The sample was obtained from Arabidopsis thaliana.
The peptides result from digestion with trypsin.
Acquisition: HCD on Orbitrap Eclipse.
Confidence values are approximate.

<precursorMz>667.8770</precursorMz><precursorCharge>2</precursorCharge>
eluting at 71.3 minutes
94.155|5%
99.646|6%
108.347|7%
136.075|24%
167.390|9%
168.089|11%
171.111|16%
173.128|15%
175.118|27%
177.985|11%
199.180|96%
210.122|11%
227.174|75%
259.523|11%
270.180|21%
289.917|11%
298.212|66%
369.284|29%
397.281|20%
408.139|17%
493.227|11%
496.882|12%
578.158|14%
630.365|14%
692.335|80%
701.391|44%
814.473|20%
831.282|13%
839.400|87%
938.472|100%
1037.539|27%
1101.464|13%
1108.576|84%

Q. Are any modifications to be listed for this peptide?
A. Nope.

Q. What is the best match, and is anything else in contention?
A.
  LIAVVFPSFGER (confidence 99%)

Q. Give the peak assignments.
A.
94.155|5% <?>
99.646|6% <?>
108.347|7% <?>
136.075|24% <?>
167.390|9% <?>
168.089|11% <?>
171.111|16% <internal-AV>
173.128|15% <?>
175.118|27% <y(1)>
177.985|11% <?>
199.180|96% <a(2)>
210.122|11% <?>
227.174|75% <b(2)>
259.523|11% <?>
270.180|21% <internal-AVV>
289.917|11% <?>
298.212|66% <b(3)>
369.284|29% <a(4)>
397.281|20% <b(4)>
408.139|17% <?>
493.227|11% <?>
496.882|12% <?>
578.158|14% <?>
630.365|14% <?>
692.335|80% <y(6)>
701.391|44% <?>
814.473|20% <?>
831.282|13% <?>
839.400|87% <y(7)>
938.472|100% <y(8)>
1037.539|27% <y(9)>
1101.464|13% <?>
1108.576|84% <y(10)>

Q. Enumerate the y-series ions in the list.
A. y1, y6, y7, y8, y9 and y10.

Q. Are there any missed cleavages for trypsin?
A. Zero missed sites.

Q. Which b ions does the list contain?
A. b2, b3 and b4.

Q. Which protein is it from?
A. Cysteine synthase, mitochondrial (OASC, Q43725), residues 398 to 409 (shared; other genes: 4).